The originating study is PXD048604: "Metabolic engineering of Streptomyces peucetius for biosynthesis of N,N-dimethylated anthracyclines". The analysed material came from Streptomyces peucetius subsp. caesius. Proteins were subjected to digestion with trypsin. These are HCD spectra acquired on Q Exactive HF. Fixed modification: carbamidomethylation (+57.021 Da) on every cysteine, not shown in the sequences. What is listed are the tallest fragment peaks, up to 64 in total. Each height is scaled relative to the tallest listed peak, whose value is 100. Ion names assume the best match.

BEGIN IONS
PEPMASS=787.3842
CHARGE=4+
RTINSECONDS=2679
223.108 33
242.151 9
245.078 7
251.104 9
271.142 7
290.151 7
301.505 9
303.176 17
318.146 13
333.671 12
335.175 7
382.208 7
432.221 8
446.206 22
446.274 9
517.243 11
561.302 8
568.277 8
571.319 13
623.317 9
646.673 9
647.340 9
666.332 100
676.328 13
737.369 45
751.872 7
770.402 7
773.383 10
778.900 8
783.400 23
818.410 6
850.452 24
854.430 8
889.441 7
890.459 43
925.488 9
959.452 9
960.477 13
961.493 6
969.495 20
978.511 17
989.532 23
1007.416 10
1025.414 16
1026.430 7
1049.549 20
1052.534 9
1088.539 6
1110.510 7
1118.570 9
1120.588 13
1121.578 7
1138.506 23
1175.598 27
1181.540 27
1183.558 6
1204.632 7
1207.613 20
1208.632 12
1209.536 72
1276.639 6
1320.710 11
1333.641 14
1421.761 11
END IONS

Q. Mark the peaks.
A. y(2)+ +QR = 303.176; y(3)+ +E = 432.221; y(5)+ +PH = 666.332; y(5)++ = 333.671; y(6)+ +A = 737.369; y(7)+ +L = 850.452; y(8)+ +Q = 978.511; y(9)+ +A = 1049.549; y(10)+ +A = 1120.588; y(11)+ +S = 1207.613; y(12)+ +L = 1320.710; y(13)+ +T = 1421.761; y(18)++ = 969.495; y(18)+++ = 646.673; b(2)+ +SY = 251.104; b(9)+ = 1025.414; b(10)+ +L = 1138.506; b(11)+ +A = 1209.536; y(8)-NH3+ = 961.493; y(18)-H2O++ = 960.477; y(20)-H2O++ = 1052.534; b(9)-H2O+ = 1007.416; a(2)+ = 223.108; a(10)+ = 1110.510; a(11)+ = 1181.540; internal-QL = 242.151; internal-DE = 245.078; internal-AAQ = 271.142; internal-PGY = 318.146; internal-PGYQ = 446.206; internal-PGYQA = 517.243

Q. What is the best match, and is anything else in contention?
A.
1. SYADERDTSLAPGYQATLSAAQLAPHEQR, probability 99%

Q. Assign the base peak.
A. mz=666.332; ion=y(5)+; description=the last 5 residues (PHEQR), charge 1+

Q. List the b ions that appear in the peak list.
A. b2, b9, b10 and b11.

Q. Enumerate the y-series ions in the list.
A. y2, y3, y5, y6, y7, y8, y9, y10, y11, y12, y13 and y18.

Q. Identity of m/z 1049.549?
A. The ion y(9)+ accounts for m/z 1049.549: the last 9 residues (AQLAPHEQR), charge 1+.